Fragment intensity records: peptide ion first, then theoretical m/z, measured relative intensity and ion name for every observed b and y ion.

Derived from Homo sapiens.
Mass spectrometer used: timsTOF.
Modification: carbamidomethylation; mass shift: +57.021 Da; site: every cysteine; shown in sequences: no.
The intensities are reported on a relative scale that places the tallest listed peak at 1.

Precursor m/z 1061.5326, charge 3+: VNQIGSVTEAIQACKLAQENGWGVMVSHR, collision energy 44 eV
mz:312.1779 ab:0.659 [y2]
mz:342.1772 ab:0.602 [b3]
mz:455.2613 ab:0.561 [b4]
mz:599.3148 ab:0.683 [b6]
mz:629.3188 ab:0.415 [y5]
mz:785.4087 ab:0.447 [y7]
mz:799.4308 ab:0.431 [b8]
mz:928.4734 ab:0.967 [b9]
mz:1028.5094 ab:0.545 [y9]
mz:1192.5835 ab:0.764 [y21++]
mz:1243.1074 ab:1.000 [y22++]
mz:1292.6416 ab:0.764 [y23++]
mz:1364.6683 ab:0.301 [y25++]
mz:1392.6940 ab:0.496 [b26++]
mz:1421.2103 ab:0.854 [y26++]

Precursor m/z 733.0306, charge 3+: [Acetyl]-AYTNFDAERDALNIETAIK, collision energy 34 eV
mz:260.1969 ab:0.285 [y2]
mz:277.1183 ab:0.500 [b2]
mz:378.1660 ab:0.918 [b3]
mz:432.2816 ab:0.398 [y4]
mz:492.2089 ab:0.328 [b4]
mz:544.3033 ab:0.242 [y10++]
mz:561.3243 ab:0.242 [y5]
mz:613.2596 ab:0.441 [b10++]
mz:622.3539 ab:0.980 [y11++]
mz:639.2773 ab:0.145 [b5]
mz:648.7782 ab:0.309 [b11++]
mz:674.4083 ab:0.246 [y6]
mz:686.8752 ab:0.336 [y12++]
mz:722.3937 ab:0.262 [y13++]
mz:754.3043 ab:0.141 [b6]
mz:779.9072 ab:0.836 [y14++]
mz:788.4512 ab:0.301 [y7]
mz:825.3414 ab:0.273 [b7]
mz:853.4414 ab:1.000 [y15++]
mz:901.5353 ab:0.145 [y8]
mz:910.4629 ab:0.789 [y16++]
mz:960.9867 ab:0.559 [y17++]
mz:972.5724 ab:0.359 [y9]
mz:1025.9895 ab:0.254 [b18++]
mz:1042.5184 ab:0.473 [y18++]
mz:1087.5994 ab:0.398 [y10]
mz:1225.5120 ab:0.180 [b10]

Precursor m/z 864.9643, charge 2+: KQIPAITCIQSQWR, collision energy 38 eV
mz:370.2449 ab:1.000 [b3]
mz:538.3348 ab:0.639 [b5]
mz:651.4188 ab:0.857 [b6]
mz:704.3475 ab:0.361 [y5]
mz:752.4665 ab:0.933 [b7]
mz:817.4315 ab:0.529 [y6]
mz:977.4622 ab:0.370 [y7]
mz:1078.5099 ab:0.504 [y8]
mz:1191.5939 ab:0.403 [y9]
mz:1359.6838 ab:0.664 [y11]

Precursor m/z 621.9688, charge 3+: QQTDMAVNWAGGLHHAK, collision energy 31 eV
mz:355.2088 ab:0.302 [y3]
mz:358.1721 ab:0.271 [b3]
mz:360.2010 ab:0.599 [y7++]
mz:473.1991 ab:0.505 [b4]
mz:488.7592 ab:0.807 [y9++]
mz:492.2677 ab:0.688 [y4]
mz:545.7807 ab:0.781 [y10++]
mz:595.3149 ab:0.963 [y11++]
mz:604.2396 ab:0.302 [b5]
mz:630.8334 ab:0.588 [y12++]
mz:662.3733 ab:0.344 [y6]
mz:675.2767 ab:0.203 [b6]
mz:696.3537 ab:0.391 [y13++]
mz:719.3947 ab:0.792 [y7]
mz:753.8672 ab:0.297 [y14++]
mz:774.3451 ab:0.401 [b7]
mz:790.4318 ab:1.000 [y8]
mz:804.3910 ab:0.609 [y15++]
mz:868.4203 ab:0.297 [y16++]
mz:888.3880 ab:0.537 [b8]
mz:976.5112 ab:0.359 [y9]
mz:1074.4673 ab:0.193 [b9]
mz:1090.5541 ab:0.214 [y10]
mz:1189.6226 ab:0.323 [y11]

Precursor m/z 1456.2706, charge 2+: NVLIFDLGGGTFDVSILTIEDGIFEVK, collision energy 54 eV
mz:440.2867 ab:0.648 [b4]
mz:522.2922 ab:0.778 [y4]
mz:702.3821 ab:0.343 [b6]
mz:807.4247 ab:0.778 [y7]
mz:815.4662 ab:0.491 [b7]
mz:872.4876 ab:0.259 [b8]
mz:936.4673 ab:0.611 [y8]
mz:986.5306 ab:0.787 [b10]
mz:1049.5514 ab:0.491 [y9]
mz:1087.5782 ab:0.389 [b11]
mz:1150.5990 ab:1.000 [y10]
mz:1234.6466 ab:0.537 [b12]
mz:1263.6831 ab:0.491 [y11]
mz:1448.7421 ab:0.546 [b14]
mz:1648.8582 ab:0.602 [b16]

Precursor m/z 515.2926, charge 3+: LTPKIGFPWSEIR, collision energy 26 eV
mz:394.2085 ab:0.355 [y6++]
mz:417.2456 ab:0.396 [y3]
mz:427.7604 ab:0.929 [b8++]
mz:440.2867 ab:0.391 [b4]
mz:504.2776 ab:0.391 [y4]
mz:610.3923 ab:0.254 [b6]
mz:665.3693 ab:1.000 [y11++]
mz:685.3793 ab:0.249 [b12++]
mz:690.3569 ab:0.834 [y5]
mz:715.8932 ab:0.692 [y12++]
mz:757.4607 ab:0.426 [b7]
mz:787.4097 ab:0.450 [y6]
mz:934.4781 ab:0.385 [y7]
mz:991.4996 ab:0.249 [y8]
mz:1104.5836 ab:0.550 [y9]

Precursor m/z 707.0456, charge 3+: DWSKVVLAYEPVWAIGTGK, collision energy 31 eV
mz:305.1819 ab:0.236 [y3]
mz:464.7662 ab:0.410 [y9++]
mz:529.2875 ab:0.667 [y10++]
mz:646.3377 ab:1.000 [y12++]
mz:715.3774 ab:0.256 [b6]
mz:732.4039 ab:0.472 [y7]
mz:801.9481 ab:0.533 [y15++]
mz:828.4614 ab:0.318 [b7]
mz:899.4985 ab:0.297 [b8]
mz:928.5251 ab:0.441 [y9]
mz:1057.5676 ab:0.318 [y10]
mz:1062.5619 ab:0.267 [b9]
mz:1191.6045 ab:0.215 [b10]

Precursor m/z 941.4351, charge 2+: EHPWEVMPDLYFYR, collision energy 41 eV
mz:267.1088 ab:0.551 [b2]
mz:364.1616 ab:0.713 [b3]
mz:550.2408 ab:0.302 [b4]
mz:648.3140 ab:0.676 [y4]
mz:679.2834 ab:0.390 [b5]
mz:761.3981 ab:0.368 [y5]
mz:778.3519 ab:0.346 [b6]
mz:909.3923 ab:0.529 [b7]
mz:973.4778 ab:1.000 [y7]
mz:1104.5183 ab:0.331 [y8]
mz:1203.5867 ab:0.448 [y9]
mz:1332.6293 ab:0.228 [y10]
mz:1518.7086 ab:0.206 [y11]
mz:1615.7614 ab:0.279 [y12]

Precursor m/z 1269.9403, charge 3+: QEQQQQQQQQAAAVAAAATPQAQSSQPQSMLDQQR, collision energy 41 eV
mz:431.2361 ab:0.456 [y3]
mz:659.3471 ab:0.328 [y5]
mz:914.9340 ab:1.000 [y16++]
mz:965.4578 ab:0.431 [y17++]
mz:1036.4949 ab:0.405 [y19++]
mz:1107.5320 ab:0.615 [y21++]
mz:1192.5848 ab:0.190 [y23++]
mz:1230.5896 ab:0.323 [y10]
mz:1317.6216 ab:0.226 [y11]
mz:1455.7097 ab:0.513 [y28++]
mz:1594.7568 ab:0.231 [b14]
mz:1665.7939 ab:0.226 [b15]

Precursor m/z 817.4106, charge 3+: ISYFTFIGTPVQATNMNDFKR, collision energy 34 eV
mz:364.1867 ab:0.323 [b3]
mz:450.2823 ab:0.268 [y3]
mz:511.2551 ab:0.717 [b4]
mz:513.2453 ab:0.328 [y8++]
mz:612.3028 ab:0.258 [b5]
mz:612.7932 ab:0.601 [y10++]
mz:679.3522 ab:0.338 [y5]
mz:710.8537 ab:0.561 [y12++]
mz:759.3712 ab:0.515 [b6]
mz:761.3776 ab:0.404 [y13++]
mz:789.8883 ab:0.879 [y14++]
mz:810.3927 ab:0.510 [y6]
mz:846.4303 ab:0.646 [y15++]
mz:872.4553 ab:0.455 [b7]
mz:919.9645 ab:1.000 [y16++]
mz:924.4356 ab:0.283 [y7]
mz:929.4767 ab:0.460 [b8]
mz:970.4883 ab:0.399 [y17++]
mz:1025.4833 ab:0.833 [y8]
mz:1030.5244 ab:0.525 [b9]
mz:1044.0226 ab:0.854 [y18++]
mz:1096.5204 ab:0.348 [y9]
mz:1125.5542 ab:0.460 [y19++]
mz:1127.5771 ab:0.505 [b10]
mz:1169.0703 ab:0.303 [y20++]
mz:1224.5790 ab:0.308 [y10]
mz:1226.6456 ab:0.167 [b11]
mz:1354.7042 ab:0.288 [b12]
mz:1425.7413 ab:0.217 [b13]

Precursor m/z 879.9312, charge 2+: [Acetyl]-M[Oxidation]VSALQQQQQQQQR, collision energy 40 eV
mz:559.2947 ab:1.000 [y4]
mz:560.2748 ab:0.265 [b5]
mz:687.3533 ab:0.322 [y5]
mz:815.4119 ab:0.148 [y6]
mz:943.4704 ab:0.293 [y7]
mz:944.4506 ab:0.177 [b8]
mz:1072.5092 ab:0.170 [b9]
mz:1199.5875 ab:0.520 [y9]
mz:1200.5677 ab:0.177 [b10]

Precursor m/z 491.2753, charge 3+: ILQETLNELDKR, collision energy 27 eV
mz:266.1661 ab:0.133 [y4++]
mz:303.2139 ab:0.642 [y2]
mz:355.2340 ab:0.252 [b3]
mz:418.2408 ab:0.349 [y3]
mz:444.2509 ab:0.381 [y7++]
mz:484.2766 ab:0.197 [b4]
mz:494.7747 ab:0.404 [y8++]
mz:531.3250 ab:0.693 [y4]
mz:559.2960 ab:1.000 [y9++]
mz:585.3243 ab:0.596 [b5]
mz:623.3253 ab:0.477 [y10++]
mz:660.3675 ab:0.344 [y5]
mz:679.8674 ab:0.395 [y11++]
mz:698.4083 ab:0.193 [b6]
mz:774.4105 ab:0.697 [y6]
mz:887.4945 ab:0.362 [y7]
mz:988.5422 ab:0.413 [y8]
mz:1117.5848 ab:0.619 [y9]